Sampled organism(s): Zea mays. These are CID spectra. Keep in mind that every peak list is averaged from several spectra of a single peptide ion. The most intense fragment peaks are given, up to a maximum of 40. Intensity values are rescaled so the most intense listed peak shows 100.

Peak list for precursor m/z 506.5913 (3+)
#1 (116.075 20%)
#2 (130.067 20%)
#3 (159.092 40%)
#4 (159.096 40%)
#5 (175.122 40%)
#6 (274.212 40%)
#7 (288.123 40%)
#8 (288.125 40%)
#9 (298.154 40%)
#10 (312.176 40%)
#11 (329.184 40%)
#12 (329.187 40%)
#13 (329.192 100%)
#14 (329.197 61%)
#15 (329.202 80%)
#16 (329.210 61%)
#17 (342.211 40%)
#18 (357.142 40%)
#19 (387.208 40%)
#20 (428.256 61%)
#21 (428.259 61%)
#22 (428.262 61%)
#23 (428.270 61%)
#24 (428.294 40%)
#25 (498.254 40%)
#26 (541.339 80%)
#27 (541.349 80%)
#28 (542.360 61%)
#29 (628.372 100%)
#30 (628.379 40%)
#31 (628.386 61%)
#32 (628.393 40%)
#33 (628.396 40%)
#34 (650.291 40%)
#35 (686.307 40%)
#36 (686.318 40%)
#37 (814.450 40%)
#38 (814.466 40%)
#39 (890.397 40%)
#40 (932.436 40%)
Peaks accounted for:
m/z 175.122: y(1) +R
m/z 329.192: y(3) +PG
m/z 428.262: y(4) +V
m/z 541.349: y(5) +I
m/z 628.379: y(6) +S
m/z 814.450: y(7) +W
m/z 288.123: b(3) +SAE
m/z 890.397: b(8)
m/z 312.176: y(3)-NH3
m/z 686.307: b(7)-H2O
m/z 387.208: int(WSI)
m/z 159.092: Imm-W
Ranked matches:
1. SAEVSTEWSIVPGR (99%)
PTMs: none; Calculated mass: 1516.7522 Da; Explained intensity: 31%; Stretches of unproven order: S1-E3, V4-E7, P12-G13